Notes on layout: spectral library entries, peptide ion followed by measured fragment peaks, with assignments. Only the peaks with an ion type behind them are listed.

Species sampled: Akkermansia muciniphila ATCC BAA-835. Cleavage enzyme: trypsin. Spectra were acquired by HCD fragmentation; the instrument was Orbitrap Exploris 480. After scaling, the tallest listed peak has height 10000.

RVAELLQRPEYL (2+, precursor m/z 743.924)
[
mz:136.08, h:1368, annotation:imm. Y
mz:227.10, h:794, annotation:internal PE
mz:295.17, h:686, annotation:y2
mz:456.26, h:1252, annotation:b4
mz:483.80, h:3356, annotation:b8^2
mz:521.26, h:1166, annotation:y4
mz:569.34, h:684, annotation:b5
mz:588.33, h:570, annotation:b10-NH3^2
mz:596.84, h:3159, annotation:b10^2
mz:678.37, h:986, annotation:b11^2
mz:678.87, h:1164, annotation:b11^2 13C
mz:682.43, h:959, annotation:b6
mz:735.41, h:10000, annotation:precursor-NH3^2
mz:810.48, h:998, annotation:b7
mz:918.51, h:532, annotation:y7
mz:949.56, h:1787, annotation:b8-NH3
mz:1031.59, h:1450, annotation:y8
mz:1175.65, h:1019, annotation:b10-NH3
mz:1231.67, h:1091, annotation:y10
mz:1330.74, h:1200, annotation:y11
]
Probability: 0.99